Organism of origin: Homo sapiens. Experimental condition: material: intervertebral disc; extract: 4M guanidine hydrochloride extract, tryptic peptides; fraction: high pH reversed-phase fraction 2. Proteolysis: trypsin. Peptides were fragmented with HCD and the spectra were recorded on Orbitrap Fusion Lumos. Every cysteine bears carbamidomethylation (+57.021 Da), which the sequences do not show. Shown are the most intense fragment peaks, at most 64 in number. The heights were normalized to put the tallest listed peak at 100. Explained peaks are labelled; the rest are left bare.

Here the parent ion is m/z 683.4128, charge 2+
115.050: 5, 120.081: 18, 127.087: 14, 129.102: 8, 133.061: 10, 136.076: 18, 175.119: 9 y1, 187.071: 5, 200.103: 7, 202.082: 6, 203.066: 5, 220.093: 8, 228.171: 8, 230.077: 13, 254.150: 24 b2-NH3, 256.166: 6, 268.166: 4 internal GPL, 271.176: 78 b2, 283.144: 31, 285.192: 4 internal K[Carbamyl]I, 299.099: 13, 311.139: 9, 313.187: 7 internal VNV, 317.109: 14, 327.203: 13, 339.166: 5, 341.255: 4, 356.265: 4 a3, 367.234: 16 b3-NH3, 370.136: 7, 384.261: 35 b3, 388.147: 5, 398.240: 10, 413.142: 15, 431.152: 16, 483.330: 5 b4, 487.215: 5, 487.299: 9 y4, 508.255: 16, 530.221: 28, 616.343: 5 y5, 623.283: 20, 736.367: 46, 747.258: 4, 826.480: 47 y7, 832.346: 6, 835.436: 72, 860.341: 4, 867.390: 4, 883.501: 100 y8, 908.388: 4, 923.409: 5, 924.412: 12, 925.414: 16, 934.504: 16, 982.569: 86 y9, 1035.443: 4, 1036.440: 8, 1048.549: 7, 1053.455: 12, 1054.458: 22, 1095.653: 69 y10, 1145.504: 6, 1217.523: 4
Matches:
#1 VK[Carbamyl]IVGPLEVNVR | 70%
#2 [Carbamyl]-VKIVGPLEVNVR | 15%
The site of the modification is ambiguous.
Protein match: Cartilage intermediate layer protein 1 (CILP, O75339)
Species: Homo sapiens